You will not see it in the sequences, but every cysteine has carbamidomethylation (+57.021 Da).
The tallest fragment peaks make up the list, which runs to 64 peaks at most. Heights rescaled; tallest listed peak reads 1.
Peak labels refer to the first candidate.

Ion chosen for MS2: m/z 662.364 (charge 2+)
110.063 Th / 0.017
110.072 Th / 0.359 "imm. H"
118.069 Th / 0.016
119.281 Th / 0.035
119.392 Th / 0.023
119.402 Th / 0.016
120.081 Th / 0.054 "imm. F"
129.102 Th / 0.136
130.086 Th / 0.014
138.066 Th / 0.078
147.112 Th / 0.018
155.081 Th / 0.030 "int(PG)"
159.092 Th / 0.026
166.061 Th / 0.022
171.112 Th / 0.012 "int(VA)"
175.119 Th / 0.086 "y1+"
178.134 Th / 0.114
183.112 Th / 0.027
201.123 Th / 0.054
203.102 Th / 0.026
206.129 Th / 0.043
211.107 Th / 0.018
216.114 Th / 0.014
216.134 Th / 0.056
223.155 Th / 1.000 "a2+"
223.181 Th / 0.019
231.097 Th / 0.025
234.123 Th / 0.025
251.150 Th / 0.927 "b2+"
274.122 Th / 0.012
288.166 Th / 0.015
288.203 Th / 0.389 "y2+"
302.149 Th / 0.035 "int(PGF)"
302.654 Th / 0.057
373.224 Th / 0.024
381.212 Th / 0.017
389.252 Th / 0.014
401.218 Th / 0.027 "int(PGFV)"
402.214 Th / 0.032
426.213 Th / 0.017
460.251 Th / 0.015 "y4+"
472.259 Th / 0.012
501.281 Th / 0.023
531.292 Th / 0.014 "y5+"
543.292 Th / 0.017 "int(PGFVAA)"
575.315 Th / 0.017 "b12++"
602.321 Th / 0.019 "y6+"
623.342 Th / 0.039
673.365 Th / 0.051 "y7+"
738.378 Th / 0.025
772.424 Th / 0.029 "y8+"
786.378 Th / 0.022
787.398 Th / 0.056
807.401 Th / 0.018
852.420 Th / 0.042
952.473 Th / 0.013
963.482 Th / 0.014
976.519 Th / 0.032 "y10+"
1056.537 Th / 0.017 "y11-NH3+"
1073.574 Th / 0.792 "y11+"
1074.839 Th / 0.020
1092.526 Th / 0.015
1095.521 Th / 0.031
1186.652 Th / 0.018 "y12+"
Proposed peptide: HLPGFVAAAGDLR (secure, 99%)
Chemical formula: C60H94N18O16; Cleavages seen: 10 of 12; From protein: Glutaredoxin-dependent peroxiredoxin (LOC100844889, I1HY81); Residues: 117-129; Species: Brachypodium distachyon

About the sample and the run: The sample derives from Brachypodium distachyon. Conditions of this sample: material: leaf; health: healthy; extract: co-immunoprecipitation eluate, in-gel trypsin digest. Enzyme: trypsin. Run on Q Exactive HF, fragmented with HCD.